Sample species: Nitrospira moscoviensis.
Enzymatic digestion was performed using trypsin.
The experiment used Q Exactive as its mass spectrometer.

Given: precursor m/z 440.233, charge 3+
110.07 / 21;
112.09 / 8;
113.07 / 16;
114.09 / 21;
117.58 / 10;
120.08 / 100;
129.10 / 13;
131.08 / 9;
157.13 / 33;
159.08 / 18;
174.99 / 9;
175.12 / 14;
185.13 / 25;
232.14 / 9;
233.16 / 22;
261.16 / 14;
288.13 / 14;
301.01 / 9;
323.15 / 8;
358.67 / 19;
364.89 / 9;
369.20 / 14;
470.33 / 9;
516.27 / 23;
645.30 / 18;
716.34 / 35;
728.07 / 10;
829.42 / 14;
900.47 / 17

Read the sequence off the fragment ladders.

Neutral precursor mass: 1317.677 Da, from m/z 440.233 at charge 3+.

y series, C-terminal end first, starting from the mass of water plus a proton (19.018):
y1 175.12: +156.10 = R
y2 232.14: +57.02 = G
y3 369.20: +137.06 = H
y4 516.27: +147.07 = F
y5 645.30: +129.03 = E
y6 716.34: +71.04 = A
y7 829.42: +113.08 = L/I
y8 900.47: +71.05 = A
Delta mass, final y ion to intact peptide (MH+): 418.21 = a gap (residues unknown)

The steps fix <gap 418.21>ALAEFHGR, where a mass stands for residues that they leave open. L = Leu or Ile.

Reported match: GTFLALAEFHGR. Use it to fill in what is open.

- GTFL: calculated 418.222, observed 418.21
The peptide's calculated mass is 1317.683 Da.

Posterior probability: 99%
Peak identities:
110.07	immonium H
112.09	immonium R-17
120.08	immonium F
131.08	a2
157.13	internal-LA-28
159.08	b2
175.12	y1
185.13	internal-LA
232.14	y2
233.16	internal-FL-28
261.16	internal-FL
288.13	b3-18
323.15	y5(2+)
358.67	y6(2+)
369.20	y3
516.27	y4
645.30	y5
716.34	y6
829.42	y7
900.47	y8